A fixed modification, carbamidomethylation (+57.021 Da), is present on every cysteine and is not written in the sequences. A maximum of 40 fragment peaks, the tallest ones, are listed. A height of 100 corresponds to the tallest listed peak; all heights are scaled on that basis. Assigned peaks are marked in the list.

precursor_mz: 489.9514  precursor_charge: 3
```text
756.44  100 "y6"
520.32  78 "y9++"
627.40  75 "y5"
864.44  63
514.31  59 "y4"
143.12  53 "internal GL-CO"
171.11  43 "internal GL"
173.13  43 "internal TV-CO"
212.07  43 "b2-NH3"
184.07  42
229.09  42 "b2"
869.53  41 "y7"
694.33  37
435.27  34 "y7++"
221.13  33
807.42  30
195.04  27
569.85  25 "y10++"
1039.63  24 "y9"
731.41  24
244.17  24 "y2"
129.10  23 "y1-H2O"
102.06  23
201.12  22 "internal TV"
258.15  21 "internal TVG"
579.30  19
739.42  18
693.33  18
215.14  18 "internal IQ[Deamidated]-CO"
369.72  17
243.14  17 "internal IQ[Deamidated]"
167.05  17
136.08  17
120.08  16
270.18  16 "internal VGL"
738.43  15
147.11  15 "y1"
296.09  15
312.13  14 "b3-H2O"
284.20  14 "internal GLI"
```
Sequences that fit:
1. NNTVGLIQ[Deamidated]LNRPK [0.99]
Formula: C63H110N20O20
Theoretical neutral mass: 1466.8205 Da
Precursor mass error: +8.1 ppm
Cleavages seen: 9 of 12
Protein match: Enoyl-CoA hydratase, mitochondrial (ECHS1, P30084)
Location: 44-56
Taxon: Homo sapiens
Order taken from the database: G5-L6, N10-R11

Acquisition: Source organism: Homo sapiens. Recorded for this sample: method: Q Exactive, LC-MS/MS. The digesting enzyme was trypsin. Peptides were fragmented with HCD.